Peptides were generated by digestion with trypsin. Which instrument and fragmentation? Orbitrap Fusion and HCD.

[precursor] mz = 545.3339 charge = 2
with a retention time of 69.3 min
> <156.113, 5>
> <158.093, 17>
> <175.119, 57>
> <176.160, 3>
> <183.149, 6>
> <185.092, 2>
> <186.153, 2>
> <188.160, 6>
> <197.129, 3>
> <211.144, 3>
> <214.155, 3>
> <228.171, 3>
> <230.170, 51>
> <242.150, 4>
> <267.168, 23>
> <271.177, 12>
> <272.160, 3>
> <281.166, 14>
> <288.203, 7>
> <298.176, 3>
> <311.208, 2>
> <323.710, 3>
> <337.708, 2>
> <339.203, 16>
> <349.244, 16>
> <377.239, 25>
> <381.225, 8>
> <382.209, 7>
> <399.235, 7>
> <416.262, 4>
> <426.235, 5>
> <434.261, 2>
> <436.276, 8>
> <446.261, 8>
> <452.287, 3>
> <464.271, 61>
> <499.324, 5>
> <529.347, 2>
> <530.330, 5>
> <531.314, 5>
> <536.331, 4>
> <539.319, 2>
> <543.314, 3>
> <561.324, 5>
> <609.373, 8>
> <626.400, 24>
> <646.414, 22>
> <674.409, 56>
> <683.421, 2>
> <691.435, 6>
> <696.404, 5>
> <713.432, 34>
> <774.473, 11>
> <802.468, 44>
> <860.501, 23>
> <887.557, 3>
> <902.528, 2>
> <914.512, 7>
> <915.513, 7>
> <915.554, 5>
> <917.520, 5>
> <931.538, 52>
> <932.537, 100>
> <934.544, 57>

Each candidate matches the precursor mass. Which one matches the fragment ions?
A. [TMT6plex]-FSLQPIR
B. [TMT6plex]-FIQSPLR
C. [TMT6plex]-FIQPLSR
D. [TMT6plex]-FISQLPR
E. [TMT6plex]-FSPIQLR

Answer: E
The b and y ion matches total 8 for A, 6 for B, 4 for C, 4 for D and 12 for E.

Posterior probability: 99%
Fragment annotation: b2 at 464.271, y1 at 175.119, b4 at 674.409, tag ion at 230.170, b5 at 802.468, y6 at 713.432, b1 at 377.239, y5 at 626.400, a4 at 646.414, y1-17 at 158.093, int. PIQ at 339.203, a1 at 349.244, y2-17 at 271.177, a5 at 774.473, y5-17 at 609.373, b2-18 at 446.261, a2 at 436.276, y3-17 at 399.235, y2 at 288.203, int. PI-28 at 183.149, int. SPIQ at 426.235, b6 at 915.554, b3 at 561.324, y6-17 at 696.404, y3 at 416.262, precursor-18^2+ at 536.331, int. IQ at 242.150, int. IQ-28 at 214.155, int. PI at 211.144, b3-18 at 543.314, a6 at 887.557, int. PIQL at 452.287, int. SPI at 298.176, y4 at 529.347, int. SP at 185.092